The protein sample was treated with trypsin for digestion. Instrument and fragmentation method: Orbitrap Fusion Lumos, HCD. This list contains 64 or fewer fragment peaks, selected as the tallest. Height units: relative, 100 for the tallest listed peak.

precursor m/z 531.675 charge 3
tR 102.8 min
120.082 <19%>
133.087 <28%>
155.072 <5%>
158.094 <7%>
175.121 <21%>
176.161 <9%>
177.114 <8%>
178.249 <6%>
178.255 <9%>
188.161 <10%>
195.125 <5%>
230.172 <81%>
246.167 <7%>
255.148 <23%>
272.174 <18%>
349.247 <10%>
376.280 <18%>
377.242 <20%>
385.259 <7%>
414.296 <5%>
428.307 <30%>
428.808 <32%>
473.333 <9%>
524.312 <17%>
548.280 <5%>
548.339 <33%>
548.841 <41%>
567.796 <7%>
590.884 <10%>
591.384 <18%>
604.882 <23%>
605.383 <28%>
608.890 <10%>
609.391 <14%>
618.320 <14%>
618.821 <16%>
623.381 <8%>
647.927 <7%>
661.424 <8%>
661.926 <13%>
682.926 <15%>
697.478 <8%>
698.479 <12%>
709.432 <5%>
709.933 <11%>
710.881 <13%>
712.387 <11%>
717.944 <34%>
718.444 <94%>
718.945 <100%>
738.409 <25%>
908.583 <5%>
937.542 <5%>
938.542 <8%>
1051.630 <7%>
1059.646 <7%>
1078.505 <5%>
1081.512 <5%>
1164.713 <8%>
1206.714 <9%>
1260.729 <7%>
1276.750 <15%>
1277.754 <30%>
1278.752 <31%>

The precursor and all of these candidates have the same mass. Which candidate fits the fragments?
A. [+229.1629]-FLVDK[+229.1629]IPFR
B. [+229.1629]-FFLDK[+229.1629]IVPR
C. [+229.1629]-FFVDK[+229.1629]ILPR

Answer: C

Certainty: 0.99
Fragment annotation:
m/z 120.08: immonium F
m/z 158.09: y1-17
m/z 175.12: y1
m/z 230.17: whole tag
m/z 255.15: y2-17
m/z 272.17: y2
m/z 349.25: a1
m/z 377.24: b1
m/z 385.26: y3
m/z 428.31: y5(2+)
m/z 428.81: y5(2+) M+1
m/z 524.31: b2
m/z 548.34: b5(2+)
m/z 548.84: b5(2+) M+1
m/z 604.88: b6(2+)
m/z 605.38: b6(2+) M+1
m/z 608.89: y8(2+)
m/z 609.39: y8(2+) M+1
m/z 623.38: b3
m/z 661.42: b7(2+)
m/z 738.41: b4